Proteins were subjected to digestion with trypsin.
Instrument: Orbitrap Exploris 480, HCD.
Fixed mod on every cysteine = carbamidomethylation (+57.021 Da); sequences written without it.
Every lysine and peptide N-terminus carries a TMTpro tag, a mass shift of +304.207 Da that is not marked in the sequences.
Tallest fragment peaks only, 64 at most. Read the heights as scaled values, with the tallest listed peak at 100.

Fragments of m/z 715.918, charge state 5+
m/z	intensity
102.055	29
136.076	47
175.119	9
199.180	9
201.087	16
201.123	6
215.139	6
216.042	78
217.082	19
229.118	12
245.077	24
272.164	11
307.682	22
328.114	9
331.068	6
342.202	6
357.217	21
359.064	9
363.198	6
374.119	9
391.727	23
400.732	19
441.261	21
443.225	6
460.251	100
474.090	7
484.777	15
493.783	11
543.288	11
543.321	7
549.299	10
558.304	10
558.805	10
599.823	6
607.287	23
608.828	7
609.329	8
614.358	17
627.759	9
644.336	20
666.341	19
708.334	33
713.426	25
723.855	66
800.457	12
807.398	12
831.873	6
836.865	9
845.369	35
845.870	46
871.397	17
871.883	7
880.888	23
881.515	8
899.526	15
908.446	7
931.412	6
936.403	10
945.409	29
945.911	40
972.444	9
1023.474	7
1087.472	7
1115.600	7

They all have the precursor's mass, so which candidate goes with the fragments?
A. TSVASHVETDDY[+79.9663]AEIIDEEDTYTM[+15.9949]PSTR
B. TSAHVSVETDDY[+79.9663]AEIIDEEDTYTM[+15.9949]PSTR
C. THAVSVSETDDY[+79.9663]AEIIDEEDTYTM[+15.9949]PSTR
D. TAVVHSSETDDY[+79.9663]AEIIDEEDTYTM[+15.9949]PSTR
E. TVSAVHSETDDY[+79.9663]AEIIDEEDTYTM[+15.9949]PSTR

Candidate C, THAVSVSETDDY[+79.9663]AEIIDEEDTYTM[+15.9949]PSTR. Tally of matched b and y ions: 17 for A, 19 for B, 26 for C, 18 for D and 18 for E.

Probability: 0.99
Ion assignments:
y1 175.119
y3 363.198
y4 460.251
y5 607.287
y6 708.334
y7 871.397
y8 972.444
y9 1087.472
b2 543.321
b2^2+ 272.164
b3 614.358
b3^2+ 307.682
b4 713.426
b4^2+ 357.217
b5 800.457
b5^2+ 400.732
b6 899.526
b7^2+ 493.783
b8 1115.600
b8^2+ 558.304
b9^2+ 608.828
b10^2+ 666.341
b11^2+ 723.855
b12^2+ 845.369
b13^2+ 880.888
b14^2+ 945.409
y4-17 443.225
y5-64 543.288
y6-64 644.336
y7-64 807.398
y8-64 908.446
y9-64 1023.474
b5-18^2+ 391.727
b6-18 881.515
b6-18^2+ 441.261
b7-18^2+ 484.777
b8-18^2+ 549.299
b9-18^2+ 599.823
b13-18^2+ 871.883
b14-18^2+ 936.403
int(AE) 201.087
int(ID-28) 201.123
int(SE) 217.082
int(ID) 229.118
int(DE) 245.077
int(DY[+79.9663]-28) 331.068
int(IID) 342.202
int(DY[+79.9663]) 359.064
int(DEE) 374.119
int(DDY[+79.9663]) 474.090
imm. E 102.055
imm. Y 136.076
imm. Y(ph) 216.042
b8^2+ iso1 558.805
b9^2+ iso1 609.329
b12^2+ iso1 845.870
b14^2+ iso1 945.911